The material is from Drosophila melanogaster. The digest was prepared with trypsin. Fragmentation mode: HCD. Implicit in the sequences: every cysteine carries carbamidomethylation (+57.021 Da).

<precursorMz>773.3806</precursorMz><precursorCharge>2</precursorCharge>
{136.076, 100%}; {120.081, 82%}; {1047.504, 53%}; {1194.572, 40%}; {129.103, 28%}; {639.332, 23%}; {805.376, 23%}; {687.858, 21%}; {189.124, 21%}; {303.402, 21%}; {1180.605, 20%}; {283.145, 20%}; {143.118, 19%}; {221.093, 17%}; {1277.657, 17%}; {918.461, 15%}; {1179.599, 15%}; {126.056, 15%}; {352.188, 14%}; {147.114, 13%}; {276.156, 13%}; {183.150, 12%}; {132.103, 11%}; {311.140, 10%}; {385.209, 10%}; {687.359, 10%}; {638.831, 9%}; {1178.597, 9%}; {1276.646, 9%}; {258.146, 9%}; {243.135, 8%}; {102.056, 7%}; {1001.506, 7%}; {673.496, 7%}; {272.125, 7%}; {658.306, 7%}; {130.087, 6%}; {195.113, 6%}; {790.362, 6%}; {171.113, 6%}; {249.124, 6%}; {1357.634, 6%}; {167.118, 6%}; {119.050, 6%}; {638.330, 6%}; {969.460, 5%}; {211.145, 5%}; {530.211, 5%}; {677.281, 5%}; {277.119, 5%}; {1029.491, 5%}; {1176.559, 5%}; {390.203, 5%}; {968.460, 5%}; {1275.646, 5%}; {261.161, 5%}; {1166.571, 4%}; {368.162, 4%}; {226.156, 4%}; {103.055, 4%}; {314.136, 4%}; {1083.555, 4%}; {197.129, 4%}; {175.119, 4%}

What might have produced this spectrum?
  KPTDSEFLEFYGL: high, 99%

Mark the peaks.
- 102.056: immonium E
- 120.081: immonium F
- 132.103: y1
- 136.076: immonium Y
- 171.113: y2-H2O
- 189.124: y2
- 221.093: internal YG
- 226.156: b2
- 243.135: internal LE
- 249.124: internal EF-CO
- 261.161: internal FL
- 277.119: internal EF
- 283.145: internal FY-CO
- 311.140: internal FY
- 314.136: internal PTD
- 352.188: y3
- 368.162: internal FYG
- 390.203: internal EFL
- 530.211: internal PTDSE
- 658.306: b6
- 677.281: internal PTDSEF
- 805.376: b7
- 918.461: b8
- 1029.491: b9-H2O
- 1047.504: b9
- 1166.571: a10
- 1176.559: b10-H2O
- 1194.572: b10
- 1357.634: b11

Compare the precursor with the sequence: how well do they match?
Error +4.4 ppm vs. calculated m/z 773.3772.

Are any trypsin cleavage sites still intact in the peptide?
No.

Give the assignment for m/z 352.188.
Ion: y3. m/z: 352.188. Corresponds to the last 3 residues (YGL), charge 1+.

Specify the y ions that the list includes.
y1, y2 and y3.